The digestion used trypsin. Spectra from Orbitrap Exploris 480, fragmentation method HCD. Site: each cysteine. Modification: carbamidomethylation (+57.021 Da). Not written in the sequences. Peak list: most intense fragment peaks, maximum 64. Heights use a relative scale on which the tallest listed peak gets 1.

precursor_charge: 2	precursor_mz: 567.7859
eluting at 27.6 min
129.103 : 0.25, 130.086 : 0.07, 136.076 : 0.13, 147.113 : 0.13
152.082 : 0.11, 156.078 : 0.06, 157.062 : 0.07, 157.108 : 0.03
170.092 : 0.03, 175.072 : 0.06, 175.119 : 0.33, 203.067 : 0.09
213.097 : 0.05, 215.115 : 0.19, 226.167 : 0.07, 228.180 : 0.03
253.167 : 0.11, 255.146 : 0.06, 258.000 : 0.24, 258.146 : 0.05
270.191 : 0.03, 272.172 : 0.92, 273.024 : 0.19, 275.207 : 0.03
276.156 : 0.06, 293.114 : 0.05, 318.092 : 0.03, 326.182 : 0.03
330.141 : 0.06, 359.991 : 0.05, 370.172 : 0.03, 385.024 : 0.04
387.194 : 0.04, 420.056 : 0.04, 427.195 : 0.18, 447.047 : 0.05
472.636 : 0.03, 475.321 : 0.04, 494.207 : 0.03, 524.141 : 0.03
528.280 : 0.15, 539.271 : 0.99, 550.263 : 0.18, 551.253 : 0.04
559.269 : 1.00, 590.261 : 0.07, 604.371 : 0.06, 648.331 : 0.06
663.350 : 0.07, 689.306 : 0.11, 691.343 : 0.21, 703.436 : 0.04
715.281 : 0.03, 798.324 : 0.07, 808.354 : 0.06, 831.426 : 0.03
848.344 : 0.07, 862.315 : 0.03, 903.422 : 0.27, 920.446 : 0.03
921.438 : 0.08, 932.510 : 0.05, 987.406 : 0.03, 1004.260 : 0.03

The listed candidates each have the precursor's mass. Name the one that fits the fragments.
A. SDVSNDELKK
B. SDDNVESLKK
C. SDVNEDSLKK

Candidate B.

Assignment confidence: 0.99
Marked peaks: y1-H2O = 129.103, y1-NH3 = 130.086, y1 = 147.113, a2 = 175.072, b2 = 203.067, y2 = 275.207, b3 = 318.092, y4 = 475.321, parent-NH3++ = 559.269, y5 = 604.371, y6 = 703.436, y8 = 932.510